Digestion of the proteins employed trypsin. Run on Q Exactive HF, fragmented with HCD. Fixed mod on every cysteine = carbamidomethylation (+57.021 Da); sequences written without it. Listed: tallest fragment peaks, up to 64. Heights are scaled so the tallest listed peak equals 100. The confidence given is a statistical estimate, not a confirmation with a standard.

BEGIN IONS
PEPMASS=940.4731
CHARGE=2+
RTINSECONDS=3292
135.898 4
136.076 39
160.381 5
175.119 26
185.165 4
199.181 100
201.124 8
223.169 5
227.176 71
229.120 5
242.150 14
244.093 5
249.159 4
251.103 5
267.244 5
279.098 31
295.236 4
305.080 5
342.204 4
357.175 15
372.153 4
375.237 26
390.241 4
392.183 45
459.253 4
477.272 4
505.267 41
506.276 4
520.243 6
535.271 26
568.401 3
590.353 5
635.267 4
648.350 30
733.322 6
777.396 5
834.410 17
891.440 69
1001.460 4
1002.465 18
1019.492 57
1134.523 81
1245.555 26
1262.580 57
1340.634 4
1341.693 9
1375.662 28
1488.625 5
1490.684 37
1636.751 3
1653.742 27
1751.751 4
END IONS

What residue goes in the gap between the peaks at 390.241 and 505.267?
The gap is 115.026, which matches aspartate (D), residue mass 115.027.

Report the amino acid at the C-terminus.
Arginine, i.e. R.

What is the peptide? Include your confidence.
1. LIYDLQDQGGELCSLR: almost certain, 99%

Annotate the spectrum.
- y1, 175.119
- y3, 375.237
- y4, 535.271
- y5, 648.350
- y6, 777.396
- y7, 834.410
- y8, 891.440
- y9, 1019.492
- y10, 1134.523
- y11, 1262.580
- y12, 1375.662
- y13, 1490.684
- y14, 1653.742
- b2, 227.176
- b3, 390.241
- b4, 505.267
- y9-NH3, 1002.465
- y11-NH3, 1245.555
- y14-NH3, 1636.751
- a2, 199.181
- a4, 477.272
- internal SL, 201.124
- internal DL, 229.120
- internal LQ, 242.150
- internal QD, 244.093
- internal YD-CO, 251.103
- internal YD, 279.098
- internal DLQ, 357.175
- internal QDQ, 372.153
- internal IYD, 392.183
- internal YDLQ, 520.243
- immonium Y, 136.076